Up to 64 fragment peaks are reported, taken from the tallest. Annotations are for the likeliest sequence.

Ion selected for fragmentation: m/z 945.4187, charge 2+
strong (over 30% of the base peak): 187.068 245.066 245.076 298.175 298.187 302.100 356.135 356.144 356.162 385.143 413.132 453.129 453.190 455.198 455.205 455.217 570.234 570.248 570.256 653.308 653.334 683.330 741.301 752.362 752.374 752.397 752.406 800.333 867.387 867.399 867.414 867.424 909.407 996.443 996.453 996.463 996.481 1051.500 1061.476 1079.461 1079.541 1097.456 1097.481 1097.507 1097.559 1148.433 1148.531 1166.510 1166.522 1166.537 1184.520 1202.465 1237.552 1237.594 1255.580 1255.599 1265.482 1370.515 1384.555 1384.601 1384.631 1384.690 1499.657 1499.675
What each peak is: 1237.552 (y12) | 298.175 (b3 +SPL) | 653.308 (b6 +PEE) | 752.374 (b7 +V) | 867.414 (b8 +D) | 996.453 (b9 +E) | 1097.507 (b10 +T) | 1184.520 (b11 +S) | 1255.580 (b12 +A) | 1384.601 (b13 +E) | 1499.657 (b14 +D) | 1079.461 (b10-18) | 1166.522 (b11-18) | 302.100 (int DEG) | 356.144 (int PEE) | 455.217 (int PEEV) | 570.248 (int PEEVD)
Best candidate: SPLPEEVDETSAEDEGVS (prob. 0.99)
Chemical formula: C77H120N18O37; Calculated mass: 1888.8062 Da; Precursor mass error: +8.8 ppm; Organism: Homo sapiens; Measured neutral mass: 1888.823 Da

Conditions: This sample is of Homo sapiens origin. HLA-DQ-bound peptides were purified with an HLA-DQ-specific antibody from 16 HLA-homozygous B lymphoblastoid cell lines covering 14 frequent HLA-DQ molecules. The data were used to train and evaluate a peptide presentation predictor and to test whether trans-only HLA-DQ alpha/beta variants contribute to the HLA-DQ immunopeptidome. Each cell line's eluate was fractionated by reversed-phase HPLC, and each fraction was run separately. Recorded for this sample: run type: fraction series; strain: IHW09031; material: HLA-homozygous B lymphoblastoid cells; medium: RPMI with 15% fetal bovine serum and sodium pyruvate; extract: HLA-DQ-bound peptides (SPVL3 antibody affinity eluate); fraction: RP-HPLC fraction 19. No protease step here; the peptides were measured undigested. The experiment used TripleTOF 5600 as its mass spectrometer.